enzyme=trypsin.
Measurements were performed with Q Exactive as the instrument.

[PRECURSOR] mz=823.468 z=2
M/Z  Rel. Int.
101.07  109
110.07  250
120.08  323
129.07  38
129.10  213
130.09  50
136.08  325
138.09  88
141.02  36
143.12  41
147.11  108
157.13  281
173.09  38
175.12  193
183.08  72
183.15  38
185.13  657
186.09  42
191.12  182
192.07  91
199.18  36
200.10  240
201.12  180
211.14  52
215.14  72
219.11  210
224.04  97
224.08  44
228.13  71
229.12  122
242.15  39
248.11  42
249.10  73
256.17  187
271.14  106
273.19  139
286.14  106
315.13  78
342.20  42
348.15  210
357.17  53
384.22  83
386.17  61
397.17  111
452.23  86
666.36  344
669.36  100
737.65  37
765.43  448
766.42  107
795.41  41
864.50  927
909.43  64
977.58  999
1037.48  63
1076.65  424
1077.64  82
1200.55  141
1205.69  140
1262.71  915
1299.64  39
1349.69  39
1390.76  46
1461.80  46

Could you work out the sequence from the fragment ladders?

For precursor m/z 823.468 and charge 2+: neutral mass 1644.921 Da.

Reading the y ions from the C-terminus, with water plus a proton (19.018) as the start:
y1 175.12: +156.10 = R
y3 452.23: +277.11 = a gap (could be N + Y, in either order)
y5 666.36: +214.13 = a gap (could be L/I + T, in either order)
y6 765.43: +99.07 = V
y7 864.50: +99.07 = V
y8 977.58: +113.08 = L/I
y9 1076.65: +99.07 = V
y10 1205.69: +129.04 = E
y11 1262.71: +57.02 = G
y12 1390.76: +128.05 = Q
y13 1461.80: +71.04 = A
Step from the last y ion to MH+: 184.13 = a gap (could be A + L/I, in either order)

Reading from the N-terminal end, the b series starts at a proton (1.007):
b2 185.13: +184.12 = a gap (could be A + L/I, in either order)
b3 256.17: +71.04 = A
b4 384.22: +128.05 = Q
b? 669.36: +285.14 = a gap (could be E + R, or V + W, in either order)

Partial sequence: <gap 184.12>AQGEVLVV<gap 214.13><gap 277.11>R. I and L are not distinguished.

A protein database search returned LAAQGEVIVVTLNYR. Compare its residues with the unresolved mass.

LA accounts for the 184.12 gap (calc. 184.121).
TL accounts for the 214.13 gap (calc. 214.132).
NY accounts for the 277.11 gap (calc. 277.106).
Peptide mass: 1644.920 Da (calculated).

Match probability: 0.99
Fragment ions: 977.58 -> y8, 864.50 -> y7, 1262.71 -> y11, 185.13 -> b2, 765.43 -> y6, 1076.65 -> y9, 666.36 -> y5, 136.08 -> Y immonium, 157.13 -> a2, 200.10 -> internal AQ, 175.12 -> y1, 256.17 -> b3, 201.12 -> internal VT, 1205.69 -> y10, 229.12 -> internal EV, 101.07 -> Q immonium, 271.14 -> internal AAQ, 286.14 -> internal GEV, 669.36 -> b7, 452.23 -> y3, 384.22 -> b4, 315.13 -> internal QGE, 215.14 -> internal TL, 228.13 -> internal LN, 386.17 -> internal AQGE, 1461.80 -> y13, 1390.76 -> y12, 186.09 -> internal QG, 342.20 -> internal EVI